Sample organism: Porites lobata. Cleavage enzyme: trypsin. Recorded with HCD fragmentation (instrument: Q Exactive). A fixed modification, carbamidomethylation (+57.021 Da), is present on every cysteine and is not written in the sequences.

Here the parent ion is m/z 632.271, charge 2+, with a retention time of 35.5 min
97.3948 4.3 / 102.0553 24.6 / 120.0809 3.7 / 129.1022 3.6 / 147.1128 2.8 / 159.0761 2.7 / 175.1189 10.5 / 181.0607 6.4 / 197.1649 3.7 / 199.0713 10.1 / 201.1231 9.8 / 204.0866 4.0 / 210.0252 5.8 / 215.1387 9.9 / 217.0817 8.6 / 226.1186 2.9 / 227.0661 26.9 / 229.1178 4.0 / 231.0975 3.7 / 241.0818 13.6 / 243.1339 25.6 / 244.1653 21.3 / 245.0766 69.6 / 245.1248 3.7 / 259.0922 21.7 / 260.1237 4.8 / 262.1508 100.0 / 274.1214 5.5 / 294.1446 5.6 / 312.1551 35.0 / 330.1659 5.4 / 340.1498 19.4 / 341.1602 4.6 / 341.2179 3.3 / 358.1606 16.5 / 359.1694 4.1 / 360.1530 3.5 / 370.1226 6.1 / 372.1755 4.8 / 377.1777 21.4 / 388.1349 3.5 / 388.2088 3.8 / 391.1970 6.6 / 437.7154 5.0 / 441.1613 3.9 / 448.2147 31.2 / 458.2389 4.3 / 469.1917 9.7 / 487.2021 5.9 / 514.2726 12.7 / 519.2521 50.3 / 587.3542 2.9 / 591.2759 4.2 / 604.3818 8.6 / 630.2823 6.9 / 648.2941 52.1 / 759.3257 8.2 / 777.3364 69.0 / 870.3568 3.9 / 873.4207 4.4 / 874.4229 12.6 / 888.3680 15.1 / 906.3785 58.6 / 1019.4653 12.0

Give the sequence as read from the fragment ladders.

The 2+ precursor at m/z 632.271 corresponds to a neutral mass of 1262.527 Da.

In the y series, reading runs from the C-terminus and begins at water plus a proton (19.018):
y1 175.1189: +156.1011 = R
y2 262.1508: +87.0319 = S
y3 377.1777: +115.0269 = D
y4 448.2147: +71.0370 = A
y5 519.2521: +71.0374 = A
y6 648.2941: +129.0420 = E
y7 777.3364: +129.0423 = E
y8 906.3785: +129.0421 = E
y9 1019.4653: +113.0868 = L/I
MH+ minus the last y ion: 244.07 = a gap consistent with D + E, or M(+15.99) + P

Reading the b ions from the N-terminus, with a proton (1.007) as the start:
b2 245.0766: +244.0693 = a gap consistent with D + E, or M(+15.99) + P
b3 358.1606: +113.0840 = L/I
b4 487.2021: +129.0415 = E

From these steps alone: {244.0693}LEEEAADSR. I and L are not distinguished.

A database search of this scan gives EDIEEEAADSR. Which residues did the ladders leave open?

The gap of 244.0693 is ED, calculated 244.070.
Peptide mass: 1262.526 Da (calculated).

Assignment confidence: 99%
Ion assignments: 175.12 [y1] | 262.15 [y2] | 377.18 [y3] | 448.21 [y4] | 519.25 [y5] | 648.29 [y6] | 777.34 [y7] | 906.38 [y8] | 1019.47 [y9] | 245.08 [b2] | 358.16 [b3] | 487.20 [b4] | 245.12 [y2-NH3] | 359.17 [y3-H2O] | 360.15 [y3-NH3] | 630.28 [y6-H2O] | 759.33 [y7-H2O] | 888.37 [y8-H2O] | 227.07 [b2-H2O] | 340.15 [b3-H2O] | 469.19 [b4-H2O] | 102.06 [a1] | 217.08 [a2] | 330.17 [a3] | 201.12 [internal-DI-CO] | 215.14 [internal-IE-CO] | 229.12 [internal-DI] | 231.10 [internal-EE-CO] | 241.08 [internal-EE-H2O] | 243.13 [internal-IE] | 259.09 [internal-EE] | 370.12 [internal-EEE-H2O] | 372.18 [internal-IEE] | 388.13 [internal-EEE]